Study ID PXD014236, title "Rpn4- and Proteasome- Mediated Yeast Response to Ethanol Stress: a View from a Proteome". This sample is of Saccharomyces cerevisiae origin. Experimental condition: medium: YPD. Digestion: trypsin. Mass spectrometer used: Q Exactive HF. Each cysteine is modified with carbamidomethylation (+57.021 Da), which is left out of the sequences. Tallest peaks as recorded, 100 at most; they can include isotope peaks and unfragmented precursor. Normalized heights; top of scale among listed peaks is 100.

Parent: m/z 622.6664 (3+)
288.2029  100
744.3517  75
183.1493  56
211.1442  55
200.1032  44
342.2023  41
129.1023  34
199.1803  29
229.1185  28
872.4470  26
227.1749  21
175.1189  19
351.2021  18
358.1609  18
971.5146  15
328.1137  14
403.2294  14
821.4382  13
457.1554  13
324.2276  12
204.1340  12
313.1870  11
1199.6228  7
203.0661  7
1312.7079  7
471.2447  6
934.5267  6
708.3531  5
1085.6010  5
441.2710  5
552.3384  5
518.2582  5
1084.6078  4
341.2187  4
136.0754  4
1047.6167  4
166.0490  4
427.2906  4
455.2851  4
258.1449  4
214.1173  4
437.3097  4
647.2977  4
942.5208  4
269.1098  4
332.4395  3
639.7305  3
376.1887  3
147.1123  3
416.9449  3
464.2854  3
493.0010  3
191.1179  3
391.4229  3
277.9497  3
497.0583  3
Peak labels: 175.1189 is y1, 203.0661 is a2, 288.2029 is y2, 324.2276 is internal PLI, 328.1137 is b3, 342.2023 is internal ILD, 403.2294 is y3, 437.3097 is internal PLIL, 441.2710 is internal LDLV, 455.2851 is internal LILD, 457.1554 is internal PEDD, 518.2582 is y4, 552.3384 is internal PLILD, 647.2977 is y5, 744.3517 is y6, 872.4470 is y7, 971.5146 is y8, 1084.6078 is y9, 1199.6228 is y10, 1312.7079 is y11
Peptide matches: {"DDPLILDLVKPEDDIR": "99%"}
Mods: none
Precursor mass error: -0.4 ppm
Bonds covered: 12 of 15
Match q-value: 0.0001
Source protein: U3 small nucleolar RNA-associated protein 22 (UTP22, P53254)
Observed mass: 1864.977 Da
Residues the ladder does not order: D1-P3